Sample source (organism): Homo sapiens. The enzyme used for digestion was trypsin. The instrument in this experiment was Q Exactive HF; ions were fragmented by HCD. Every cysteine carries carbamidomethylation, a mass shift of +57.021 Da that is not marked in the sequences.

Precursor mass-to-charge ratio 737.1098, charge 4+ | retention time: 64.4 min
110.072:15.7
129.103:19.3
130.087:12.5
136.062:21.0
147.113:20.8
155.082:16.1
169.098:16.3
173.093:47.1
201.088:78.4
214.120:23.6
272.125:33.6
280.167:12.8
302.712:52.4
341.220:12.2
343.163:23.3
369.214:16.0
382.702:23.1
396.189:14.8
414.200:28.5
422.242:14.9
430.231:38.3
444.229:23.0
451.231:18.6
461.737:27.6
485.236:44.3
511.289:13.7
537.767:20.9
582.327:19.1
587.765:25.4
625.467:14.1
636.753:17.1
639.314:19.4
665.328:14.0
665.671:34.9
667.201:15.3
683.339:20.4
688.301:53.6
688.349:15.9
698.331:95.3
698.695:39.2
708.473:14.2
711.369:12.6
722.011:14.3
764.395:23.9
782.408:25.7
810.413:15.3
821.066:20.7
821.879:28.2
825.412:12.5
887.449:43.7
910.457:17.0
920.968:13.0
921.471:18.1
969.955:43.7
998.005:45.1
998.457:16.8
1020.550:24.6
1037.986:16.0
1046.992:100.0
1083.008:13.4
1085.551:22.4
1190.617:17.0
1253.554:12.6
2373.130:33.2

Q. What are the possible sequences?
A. AEAAAAPTVAPGPAQPGHVS[Phospho]PTPATTSPGEK
Chance of being right: 98%
Runners-up: -

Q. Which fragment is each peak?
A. y1 at 147.113 | y4 at 430.231 | y9 at 887.449 | y9++ at 444.229 | y11 at 1085.551 | y16++ at 821.879 | y19++ at 969.955 | y20++ at 998.457 | y21++ at 1046.992 | y21+++ at 698.331 | y22+++ at 722.011 | y25+++ at 821.066 | b2 at 201.088 | b3 at 272.125 | b4 at 343.163 | b5 at 414.200 | b6 at 485.236 | b8 at 683.339 | b9 at 782.408 | y1-H2O at 129.103 | y1-NH3 at 130.087 | y19-H3PO4++ at 920.968 | y21-H3PO4++ at 998.005 | y21-H2O++ at 1037.986 | b5-H2O at 396.189 | b8-H2O at 665.328 | b9-H2O at 764.395 | a2 at 173.093 | int. PG at 155.082 | int. AP at 169.098 | int. AAA at 214.120 | int. APTV at 369.214 | int. PGPAQ at 451.231 | imm. H at 110.072 | y19-H3PO4++ iso1 at 921.471

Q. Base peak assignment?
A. At m/z 1046.992 the ion is y21++, which denotes the last 21 residues (PGPAQPGHVSPTPATTSPGEK), charge 2+.

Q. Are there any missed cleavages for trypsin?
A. None were missed.

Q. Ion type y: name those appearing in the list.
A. y1, y4, y9, y11, y16, y19, y20, y21, y22 and y25.